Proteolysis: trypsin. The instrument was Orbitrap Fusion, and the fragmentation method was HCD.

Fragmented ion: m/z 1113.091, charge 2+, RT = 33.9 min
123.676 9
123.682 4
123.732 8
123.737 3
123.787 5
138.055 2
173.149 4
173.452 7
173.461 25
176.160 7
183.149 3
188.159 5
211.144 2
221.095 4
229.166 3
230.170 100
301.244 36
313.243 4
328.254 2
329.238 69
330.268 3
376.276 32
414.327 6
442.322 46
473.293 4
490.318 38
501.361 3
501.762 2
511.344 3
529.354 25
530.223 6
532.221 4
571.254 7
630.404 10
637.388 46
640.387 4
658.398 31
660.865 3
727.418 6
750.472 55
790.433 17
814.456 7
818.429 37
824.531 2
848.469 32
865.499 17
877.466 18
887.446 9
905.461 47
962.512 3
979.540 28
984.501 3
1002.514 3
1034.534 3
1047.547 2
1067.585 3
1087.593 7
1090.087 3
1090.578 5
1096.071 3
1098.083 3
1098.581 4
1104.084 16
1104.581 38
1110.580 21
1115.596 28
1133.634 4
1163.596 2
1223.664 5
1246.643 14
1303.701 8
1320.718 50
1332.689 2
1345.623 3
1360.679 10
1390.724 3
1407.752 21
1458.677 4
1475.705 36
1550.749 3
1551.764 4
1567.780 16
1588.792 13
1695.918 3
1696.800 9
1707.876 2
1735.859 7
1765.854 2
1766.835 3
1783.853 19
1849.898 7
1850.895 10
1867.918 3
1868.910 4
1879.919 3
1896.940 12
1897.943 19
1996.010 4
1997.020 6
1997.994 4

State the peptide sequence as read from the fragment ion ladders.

In neutral form, the 2+ precursor at m/z 1113.091 has a mass of 2224.167 Da.

With water plus a proton (19.018) as the starting point, the y ladder from the C-terminus reads:
y1 376.276: +357.258 = K(+229.16)
y2 490.318: +114.042 = N
y3 637.388: +147.070 = F
y4 750.472: +113.084 = L/I
y5 865.499: +115.027 = D
y6 979.540: +114.041 = N
y7 1110.580: +131.040 = M
y8 1223.664: +113.084 = L/I
y9 1320.718: +97.054 = P
y10 1407.752: +87.034 = S
y11 1567.780: +160.028 = C(+57.02)
y13 1783.853: +216.073 = a gap that could be D + T, or E + S
y14 1896.940: +113.087 = L/I
MH+ - last y ion: 328.23 = V with the terminal +229.16

With a proton (1.007) as the starting point, the b ladder from the N-terminus reads:
b1 329.238: +328.231 = V with the terminal +229.16
b2 442.322: +113.084 = L/I
b3 529.354: +87.032 = S
b4 658.398: +129.044 = E
b5 818.429: +160.031 = C(+57.02)
b6 905.461: +87.032 = S
b7 1002.514: +97.053 = P
b8 1115.596: +113.082 = L/I
b9 1246.643: +131.047 = M
b10 1360.679: +114.036 = N
b11 1475.705: +115.026 = D
b12 1588.792: +113.087 = L/I
b13 1735.859: +147.067 = F
b14 1849.898: +114.039 = N
From: last b ion; to: whole peptide (MH+ - H2O); difference: 357.27 = K(+229.16)

Matched peptide: [+229.1629]-VLSEC[+57.0215]SPLMNDIFNK[+229.1629]. Calculated mass: 2224.164 Da. The masses do not tell L from I, so that choice is not read from the ladders.

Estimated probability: 0.99
Peak assignments: 376.276 (y1+), 490.318 (y2+), 637.388 (y3+), 750.472 (y4+), 865.499 (y5+), 979.540 (y6+), 1110.580 (y7+), 1223.664 (y8+), 1320.718 (y9+), 660.865 (y9++), 1407.752 (y10+), 1567.780 (y11+), 1783.853 (y13+), 1896.940 (y14+), 329.238 (b1+), 442.322 (b2+), 529.354 (b3+), 658.398 (b4+), 818.429 (b5+), 905.461 (b6+), 1002.514 (b7+), 1115.596 (b8+), 1246.643 (b9+), 1360.679 (b10+), 1475.705 (b11+), 1588.792 (b12+), 1735.859 (b13+), 1849.898 (b14+), 473.293 (y2-NH3+), 848.469 (y5-NH3+), 962.512 (y6-NH3+), 1303.701 (y9-NH3+), 1390.724 (y10-NH3+), 1550.749 (y11-NH3+), 1765.854 (y13-H2O+), 1766.835 (y13-NH3+), 1879.919 (y14-NH3+), 511.344 (b3-H2O+), 640.387 (b4-H2O+), 887.446 (b6-H2O+), 984.501 (b7-H2O+), 1458.677 (b11-NH3+), 301.244 (a1+), 414.327 (a2+), 501.361 (a3+), 630.404 (a4+), 790.433 (a5+), 877.466 (a6+), 1332.689 (a10+), 1104.084 (prec-H2O++), 1104.581 (prec-NH3++), 183.149 (int(PL-CO)), 211.144 (int(PL)), 571.254 (int(PLMND)), 230.170 (intact tag), 1551.764 (y11-NH3+ isotope), 1850.895 (b14+ isotope), 1897.943 (y14+ isotope)